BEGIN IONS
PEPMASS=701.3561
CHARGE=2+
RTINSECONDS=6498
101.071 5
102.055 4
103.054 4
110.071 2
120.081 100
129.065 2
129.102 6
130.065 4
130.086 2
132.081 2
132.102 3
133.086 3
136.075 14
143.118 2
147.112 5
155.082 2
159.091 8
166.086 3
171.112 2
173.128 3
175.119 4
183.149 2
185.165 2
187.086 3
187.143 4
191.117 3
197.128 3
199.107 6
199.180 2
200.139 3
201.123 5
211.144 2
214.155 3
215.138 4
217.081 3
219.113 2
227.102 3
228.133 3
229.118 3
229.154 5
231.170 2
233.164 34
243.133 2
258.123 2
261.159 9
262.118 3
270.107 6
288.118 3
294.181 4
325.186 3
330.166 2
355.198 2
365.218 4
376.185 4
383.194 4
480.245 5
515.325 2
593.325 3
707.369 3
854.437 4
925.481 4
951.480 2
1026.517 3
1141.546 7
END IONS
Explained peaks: Imm-F = 120.081, y1-18 = 129.102, y1-17 = 130.086, y1 = 147.112, internal AF-28 = 191.117, internal NL-28 = 200.139, internal LD-28 = 201.123, internal DT = 217.081, internal AF = 219.113, internal NL = 228.133, internal LD = 229.118, a2 = 233.164, b2 = 261.159, internal FN = 262.118, internal DTA-18 = 270.107, internal DTA = 288.118, y2 = 294.181, internal LDT = 330.166, y3 = 365.218, b3 = 376.185, y4 = 480.245, y5 = 593.325, y6 = 707.369, y7 = 854.437, y8 = 925.481, y9 = 1026.517, y10 = 1141.546
What it could be:
1. FLDTAFNLDAFK (very high, 99%)
PTMs: none; Formula: C67H96N14O19; Monoisotopic mass: 1400.6976 Da; Mass error: +0.0 ppm; Bond coverage: 10 of 11; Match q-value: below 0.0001; Taxon: Danio rerio; Neutral mass: 1400.698 Da

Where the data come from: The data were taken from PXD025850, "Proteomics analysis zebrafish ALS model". Sample from Danio rerio. Conditions of this sample: material: whole larvae; time: 6 days post fertilization. The digest was prepared with trypsin. Note that the instrument was Q Exactive.